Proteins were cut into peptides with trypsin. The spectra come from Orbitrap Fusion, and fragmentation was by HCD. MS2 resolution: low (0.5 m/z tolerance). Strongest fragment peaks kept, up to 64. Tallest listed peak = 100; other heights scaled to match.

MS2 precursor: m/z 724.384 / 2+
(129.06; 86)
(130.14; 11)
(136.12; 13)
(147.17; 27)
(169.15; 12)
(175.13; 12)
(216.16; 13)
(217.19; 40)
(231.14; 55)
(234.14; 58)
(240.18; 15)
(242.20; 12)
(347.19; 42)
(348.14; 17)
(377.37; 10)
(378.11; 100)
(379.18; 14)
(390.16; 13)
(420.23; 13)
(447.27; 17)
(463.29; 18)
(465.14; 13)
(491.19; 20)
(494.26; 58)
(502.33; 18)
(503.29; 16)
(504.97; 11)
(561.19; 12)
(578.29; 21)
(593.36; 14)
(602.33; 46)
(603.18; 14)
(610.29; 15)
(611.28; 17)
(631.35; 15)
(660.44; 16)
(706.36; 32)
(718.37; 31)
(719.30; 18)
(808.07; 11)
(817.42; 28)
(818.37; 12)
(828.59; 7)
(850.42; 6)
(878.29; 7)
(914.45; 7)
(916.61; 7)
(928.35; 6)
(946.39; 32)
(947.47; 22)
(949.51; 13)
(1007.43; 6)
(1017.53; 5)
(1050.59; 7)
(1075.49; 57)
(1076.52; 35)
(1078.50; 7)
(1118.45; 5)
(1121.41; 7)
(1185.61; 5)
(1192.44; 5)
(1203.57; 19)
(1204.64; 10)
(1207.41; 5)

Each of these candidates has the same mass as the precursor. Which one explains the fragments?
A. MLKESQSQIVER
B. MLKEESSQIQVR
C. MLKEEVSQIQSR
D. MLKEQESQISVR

MLKEEVSQIQSR (C). Matched b and y ions by option: 6 for A, 9 for B, 12 for C and 7 for D.

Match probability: 0.99
Identified fragments: 1075.49 (y9), 602.33 (y10++), 217.19 (a2), 1076.52 (y9 iso1), 946.39 (y8), 718.37 (y6), 817.42 (y7 or b7), 947.47 (y8 iso1), 1203.57 (y10), 502.33 (b4), 719.30 (y6 iso1), 503.29 (y4), 631.35 (y5 or b5), 390.16 (y3), 175.13 (y1), 1204.64 (y10 iso1), 1185.61 (y10-H2O)